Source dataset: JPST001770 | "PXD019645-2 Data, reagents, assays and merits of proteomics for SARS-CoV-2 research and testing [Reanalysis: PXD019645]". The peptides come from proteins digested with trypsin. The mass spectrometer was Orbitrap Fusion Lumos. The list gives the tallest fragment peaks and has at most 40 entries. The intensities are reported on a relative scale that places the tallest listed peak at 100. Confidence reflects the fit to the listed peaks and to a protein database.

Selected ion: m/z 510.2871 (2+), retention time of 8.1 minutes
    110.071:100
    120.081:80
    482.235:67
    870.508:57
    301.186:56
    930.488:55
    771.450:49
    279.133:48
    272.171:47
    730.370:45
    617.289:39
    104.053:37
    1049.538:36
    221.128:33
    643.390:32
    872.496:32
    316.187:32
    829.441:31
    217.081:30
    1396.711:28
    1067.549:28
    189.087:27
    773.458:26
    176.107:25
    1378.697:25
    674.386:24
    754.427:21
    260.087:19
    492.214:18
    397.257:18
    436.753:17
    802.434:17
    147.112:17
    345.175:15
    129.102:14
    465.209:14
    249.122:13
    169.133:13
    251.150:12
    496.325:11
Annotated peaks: 110.07: imm(H), 120.08: imm(F), 771.45: y6, 221.13: a2, 643.39: y5, 872.50: y7, 754.43: y6-NH3, 397.26: y3, 436.75: y7++, 147.11: y1, 129.10: y1-H2O, 249.12: b2, 496.33: y4
Likeliest peptide: FTQFVHLK (confidence 0.99)
Mods: none
Molecular formula: C50H74N12O11
Theoretical neutral mass: 1018.5600 Da
Error: -0.3 ppm
Neutral mass: 1018.560 Da
Order not fixed by the main ion series: H6-L7
Further peaks fit a co-eluting peptide: MSEIHTVLSEEPR/3 at m/z 509.92, with 272.17: y2, 617.29: y5, 730.37: y6, 829.44: y7, 930.49: y8, 1067.55: y9, 1396.71: y12